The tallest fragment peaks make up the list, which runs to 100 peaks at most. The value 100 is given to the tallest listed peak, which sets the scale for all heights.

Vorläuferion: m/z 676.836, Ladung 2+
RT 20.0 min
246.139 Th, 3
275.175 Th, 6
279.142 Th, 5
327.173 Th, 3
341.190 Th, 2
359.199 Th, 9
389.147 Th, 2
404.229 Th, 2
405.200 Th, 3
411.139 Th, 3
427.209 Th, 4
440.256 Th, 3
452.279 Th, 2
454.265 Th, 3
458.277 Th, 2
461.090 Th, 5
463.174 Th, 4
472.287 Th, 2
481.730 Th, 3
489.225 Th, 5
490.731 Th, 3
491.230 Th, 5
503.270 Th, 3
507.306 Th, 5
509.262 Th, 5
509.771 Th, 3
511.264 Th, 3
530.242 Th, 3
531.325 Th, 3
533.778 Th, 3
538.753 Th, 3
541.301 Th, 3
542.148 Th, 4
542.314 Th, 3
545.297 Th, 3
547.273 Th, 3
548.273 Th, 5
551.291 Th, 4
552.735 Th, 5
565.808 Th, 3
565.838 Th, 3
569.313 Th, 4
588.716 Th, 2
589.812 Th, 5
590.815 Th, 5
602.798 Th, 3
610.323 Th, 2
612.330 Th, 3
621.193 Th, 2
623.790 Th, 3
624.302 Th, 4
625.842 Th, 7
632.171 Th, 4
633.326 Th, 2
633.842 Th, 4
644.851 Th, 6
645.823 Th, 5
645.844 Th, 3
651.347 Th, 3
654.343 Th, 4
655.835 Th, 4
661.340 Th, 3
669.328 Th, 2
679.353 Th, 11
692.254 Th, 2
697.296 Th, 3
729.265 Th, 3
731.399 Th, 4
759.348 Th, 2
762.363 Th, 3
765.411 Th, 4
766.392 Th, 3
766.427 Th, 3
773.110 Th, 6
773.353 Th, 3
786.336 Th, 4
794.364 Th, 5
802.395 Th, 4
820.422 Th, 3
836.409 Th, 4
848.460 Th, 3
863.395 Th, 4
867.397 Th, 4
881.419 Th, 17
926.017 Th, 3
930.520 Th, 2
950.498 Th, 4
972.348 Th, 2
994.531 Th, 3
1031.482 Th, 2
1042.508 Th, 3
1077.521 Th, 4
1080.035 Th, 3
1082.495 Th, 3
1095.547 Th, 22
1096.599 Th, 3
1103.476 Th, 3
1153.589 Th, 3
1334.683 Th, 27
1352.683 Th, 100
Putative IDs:
1. EKTLSDQFEAK(cam) - 55%
2. EKTLSDQFE(cam)AK - 15%
Observed mass: 1351.657 Da
Assignments, taking the likeliest candidate: y2 at 275.175 | y4 at 551.291 | y5 at 679.353 | y6 at 794.364 | y7 at 881.419 | y9 at 1095.547 | y9^2+ at 548.273 | y10^2+ at 612.330 | b3 at 359.199 | b4 at 472.287 | b7 at 802.395 | y5-H2O at 661.340 | y7-H2O at 863.395 | y8-NH3^2+ at 489.225 | y9-H2O at 1077.521 | b3-H2O at 341.190 | b4-H2O at 454.265 | b5-H2O at 541.301 | prec at 1352.683

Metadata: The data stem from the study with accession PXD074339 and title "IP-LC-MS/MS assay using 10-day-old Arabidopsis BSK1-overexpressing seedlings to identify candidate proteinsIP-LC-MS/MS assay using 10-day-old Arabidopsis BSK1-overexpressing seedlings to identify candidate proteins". The sample was prepared from Arabidopsis thaliana. Proteins were subjected to digestion with trypsin. Acquisition: CID on timsTOF Pro.